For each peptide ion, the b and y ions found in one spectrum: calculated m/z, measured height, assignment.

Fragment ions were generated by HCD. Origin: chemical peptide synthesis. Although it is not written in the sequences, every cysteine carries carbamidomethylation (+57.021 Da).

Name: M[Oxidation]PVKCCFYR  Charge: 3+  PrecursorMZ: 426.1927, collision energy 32
175.12	410	y1
243.13	30	y3²⁺
245.10	20	b2
323.14	30	y4²⁺
338.18	999	y2
344.16	20	b3
403.16	90	y5²⁺
467.21	440	y6²⁺
485.25	829	y3
516.74	180	y7²⁺
565.27	170	y8²⁺
645.28	529	y4
805.31	619	y5
933.41	320	y6
1032.48	80	y7

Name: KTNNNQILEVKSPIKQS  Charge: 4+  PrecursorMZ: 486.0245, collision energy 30
106.05	250	y1
230.15	50	b2
234.11	140	y2
286.64	200	b5²⁺
286.67	50	y5²⁺
344.19	70	b3
350.67	170	b6²⁺
362.20	130	y3
376.89	40	y10³⁺
394.24	30	y7²⁺
407.21	40	b7²⁺
443.77	110	y8²⁺
457.25	20	b12³⁺
458.24	140	b4
508.29	200	y9²⁺
564.83	999	y10²⁺
605.00	30	y16³⁺
621.38	300	y11²⁺
659.37	180	y6
685.41	40	y12²⁺
700.34	320	b6
787.47	70	y7
813.42	40	b7
886.54	80	y8
1015.58	50	y9

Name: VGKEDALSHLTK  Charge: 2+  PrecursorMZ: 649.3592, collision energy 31
147.11	170	y1
157.10	40	b2
248.16	460	y2
285.19	170	b3
361.24	200	y3
414.23	340	b4
469.24	150	b9²⁺
498.30	150	y4
507.27	20	y9²⁺
525.78	110	b10²⁺
529.26	180	b5
571.31	639	y10²⁺
576.31	180	b11²⁺
585.34	460	y5
599.82	999	y11²⁺
698.42	220	y6
713.38	120	b7
769.46	330	y7
800.41	80	b8
884.48	529	y8
937.47	120	b9
1013.53	709	y9
1050.56	180	b10
1141.62	40	y10
1151.61	60	b11
1198.64	60	y11

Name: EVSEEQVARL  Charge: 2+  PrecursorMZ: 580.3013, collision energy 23
132.10	30	y1
229.12	390	b2
288.20	290	y2
316.15	50	b3
358.21	30	y6²⁺
359.24	539	y3
422.73	40	y7²⁺
445.19	50	b4
458.31	400	y4
466.25	320	y8²⁺
514.75	170	b9²⁺
515.78	40	y9²⁺
574.24	50	b5
586.37	440	y5
702.29	40	b6
715.41	450	y6
801.36	50	b7
844.45	170	y7
872.40	20	b8
931.48	999	y8

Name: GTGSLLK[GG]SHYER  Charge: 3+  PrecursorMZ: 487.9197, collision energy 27
159.08	140	b2
175.12	30	y1
303.13	20	b4
304.16	30	y2
346.16	30	y5²⁺
416.21	20	b5
467.22	250	y3
523.77	370	y7²⁺
580.31	220	y8²⁺
604.28	50	y4
623.83	220	y9²⁺
652.34	999	y10²⁺
691.32	180	y5
933.45	70	y6
1046.54	30	y7

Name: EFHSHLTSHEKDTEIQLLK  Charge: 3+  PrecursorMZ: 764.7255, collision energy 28
147.11	310	y1
260.20	410	y2
277.12	400	b2
414.18	40	b3
501.21	10	b4
603.27	30	b10²⁺
667.32	30	b11²⁺
771.41	30	y13²⁺
827.95	30	y14²⁺
839.88	10	b14²⁺
844.51	30	y7
896.48	80	y15²⁺
940.00	110	y16²⁺
959.54	30	y8
960.45	30	b16²⁺
1008.53	999	y17²⁺
1016.99	30	b17²⁺
1073.53	10	b18²⁺
1087.64	30	y9
1216.68	10	y10

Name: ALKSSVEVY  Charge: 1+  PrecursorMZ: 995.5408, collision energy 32
182.08	80	y1
185.13	140	b2
281.15	130	y2
313.22	370	b3
400.26	959	b4
487.29	519	b5
586.36	929	b6
715.40	999	b7
811.42	390	y7
814.47	929	b8

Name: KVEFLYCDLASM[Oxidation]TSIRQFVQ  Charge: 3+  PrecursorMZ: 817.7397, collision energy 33
147.08	999	y1
228.17	40	b2
246.14	200	y2
357.21	110	b3
390.72	20	b6²⁺
470.73	30	b7²⁺
504.28	50	b4
528.25	50	b8²⁺
584.79	20	b9²⁺
617.37	210	b5
677.37	160	y5
780.43	150	b6
790.46	80	y6
877.49	160	y7
940.46	40	b7
965.97	40	b16²⁺
978.54	140	y8
1030.00	60	b17²⁺
1055.49	230	b8
1103.54	70	b18²⁺
1125.57	40	y9
1153.07	30	b19²⁺
1168.57	50	b9
1212.60	60	y10
1239.61	40	b10

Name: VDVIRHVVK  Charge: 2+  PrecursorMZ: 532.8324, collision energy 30
147.11	659	y1
215.10	210	b2
246.18	649	y2
314.17	150	b3
345.25	100	y3
360.71	450	b6²⁺
376.25	60	y6²⁺
410.25	999	b7²⁺
425.78	949	y7²⁺
459.78	579	b8²⁺
482.31	90	y4
483.30	350	y8²⁺
583.36	200	b5
638.41	190	y5
720.42	839	b6
751.49	250	y6
819.48	909	b7
850.56	220	y7
918.55	879	b8
965.59	250	y8